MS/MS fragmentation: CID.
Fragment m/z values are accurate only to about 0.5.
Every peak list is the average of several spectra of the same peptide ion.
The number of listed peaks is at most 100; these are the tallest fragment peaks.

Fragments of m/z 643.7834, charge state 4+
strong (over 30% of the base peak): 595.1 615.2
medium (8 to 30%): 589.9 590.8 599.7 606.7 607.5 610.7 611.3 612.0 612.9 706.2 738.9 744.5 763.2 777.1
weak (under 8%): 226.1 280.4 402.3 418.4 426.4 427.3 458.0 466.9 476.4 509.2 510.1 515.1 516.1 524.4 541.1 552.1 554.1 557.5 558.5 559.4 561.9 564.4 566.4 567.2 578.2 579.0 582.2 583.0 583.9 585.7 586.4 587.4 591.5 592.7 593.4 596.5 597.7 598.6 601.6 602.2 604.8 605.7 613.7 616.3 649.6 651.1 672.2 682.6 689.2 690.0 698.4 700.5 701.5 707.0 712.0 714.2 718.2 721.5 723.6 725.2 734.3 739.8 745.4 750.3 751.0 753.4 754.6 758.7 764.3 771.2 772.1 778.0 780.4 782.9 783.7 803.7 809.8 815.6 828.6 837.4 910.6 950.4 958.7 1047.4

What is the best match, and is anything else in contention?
{"DKS[Phospho]IDS[Phospho]NKNILHDEEDFHKK": 0.99}

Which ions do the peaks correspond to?
b2-H2O (226.1) | b14+++ (590.8) | a5 (611.3) | y15-H3PO4+++ (612.9) | y11++ (706.2) | y18-H3PO4+++ (744.5) | y12++ or b12++ (763.2) | b13-H3PO4++ (772.1) | y18+++ (777.1)

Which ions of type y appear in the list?
y11 and y18.

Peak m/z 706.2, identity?
The signal at m/z 706.2 corresponds to y11++, namely the last 11 residues (ILHDEEDFHKK), charge 2+.